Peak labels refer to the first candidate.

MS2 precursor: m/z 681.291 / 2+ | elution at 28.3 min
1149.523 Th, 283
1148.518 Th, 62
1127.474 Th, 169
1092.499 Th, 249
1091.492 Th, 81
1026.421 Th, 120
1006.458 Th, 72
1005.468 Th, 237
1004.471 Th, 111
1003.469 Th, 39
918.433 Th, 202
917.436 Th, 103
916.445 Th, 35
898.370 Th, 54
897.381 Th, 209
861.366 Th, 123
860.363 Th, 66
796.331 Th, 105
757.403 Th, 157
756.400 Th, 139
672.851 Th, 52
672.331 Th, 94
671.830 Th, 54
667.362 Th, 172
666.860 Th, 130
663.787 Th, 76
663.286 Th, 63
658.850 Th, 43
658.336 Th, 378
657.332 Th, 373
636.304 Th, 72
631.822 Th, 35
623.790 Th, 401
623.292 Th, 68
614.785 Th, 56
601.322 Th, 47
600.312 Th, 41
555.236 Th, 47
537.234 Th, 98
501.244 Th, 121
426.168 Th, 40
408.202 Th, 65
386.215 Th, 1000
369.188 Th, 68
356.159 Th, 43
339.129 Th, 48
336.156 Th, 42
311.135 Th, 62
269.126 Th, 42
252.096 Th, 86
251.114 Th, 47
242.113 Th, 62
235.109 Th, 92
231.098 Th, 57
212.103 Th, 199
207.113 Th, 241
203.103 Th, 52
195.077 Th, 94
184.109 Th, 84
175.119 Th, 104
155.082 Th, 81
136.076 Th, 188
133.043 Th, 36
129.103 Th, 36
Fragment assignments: y(4) at 537.234; y(5) at 636.304; y(6) at 796.331; y(7) at 897.381; y(8) at 1026.421; y(9) at 1127.474; b(2) at 235.109; b(3) at 336.156; y(1)-H2O at 129.103; y(9)-H2O²⁺ at 555.236; a(2) at 207.113; immonium C(cam) at 133.043; immonium Y at 136.076
Top candidate: AYTETC[Carbamidomethyl]VEC[Carbamidomethyl]TK - 99%
Explained intensity: 18%
Backbone bonds with an ion: 6 of 10
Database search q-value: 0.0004
Measured neutral mass: 1360.567 Da
Peptide ends: one end was not made by the enzyme
Residues the ladder does not order: A1-Y2, E8-K11

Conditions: The sample derives from Danio rerio. Sample details: material: gut; genotype: wild type. The enzyme used for digestion was trypsin. Setup: Orbitrap Exploris 480, HCD.